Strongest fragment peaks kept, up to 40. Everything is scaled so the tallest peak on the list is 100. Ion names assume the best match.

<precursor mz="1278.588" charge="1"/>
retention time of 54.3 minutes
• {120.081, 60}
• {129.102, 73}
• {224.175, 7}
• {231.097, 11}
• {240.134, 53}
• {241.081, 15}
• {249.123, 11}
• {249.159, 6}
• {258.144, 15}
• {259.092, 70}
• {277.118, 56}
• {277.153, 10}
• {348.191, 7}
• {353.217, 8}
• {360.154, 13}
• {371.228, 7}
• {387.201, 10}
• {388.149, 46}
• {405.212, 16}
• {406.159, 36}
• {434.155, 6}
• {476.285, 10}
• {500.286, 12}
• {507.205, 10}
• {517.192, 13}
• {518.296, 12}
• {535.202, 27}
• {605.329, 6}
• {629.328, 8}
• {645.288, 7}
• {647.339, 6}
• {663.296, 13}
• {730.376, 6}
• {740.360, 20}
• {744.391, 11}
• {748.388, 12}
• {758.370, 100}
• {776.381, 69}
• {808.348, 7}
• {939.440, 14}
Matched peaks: y6 (744.39), b2 +EE (259.09), b3 +F (406.16), b4 +E (535.20), b5 +K (663.30), b6 +L (776.38), b7 +Y (939.44), b5-18 (645.29), b6-18 (758.37), a2 (231.10), a4 (507.21), a6 (748.39), int. EK-18 (240.13), int. EF-28 (249.12), int. LY-28 (249.16), int. EK (258.14), int. EF (277.12), int. LY (277.15), int. LYA (348.19), int. EKL-18 (353.22), int. EKL (371.23), int. FEK-18 (387.20), int. FEK (405.21), int. KLYA (476.29), int. FEKL (518.30), imm. F (120.08)
Plausible peptides:
* EEFEKLYASY, probability 99%
PTMs: none; Calculated monoisotopic mass: 1277.5816 Da; Share of listed intensity explained: 74%; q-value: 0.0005; Species: Homo sapiens; Precursor neutral mass: 1277.581 Da; Order not fixed by the main ion series: A8-Y10

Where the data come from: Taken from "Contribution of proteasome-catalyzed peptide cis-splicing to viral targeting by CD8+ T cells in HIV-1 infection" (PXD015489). Organism of origin: Homo sapiens. Protease treatment was omitted before the peptides were measured. Acquisition instrument: Orbitrap Fusion Lumos.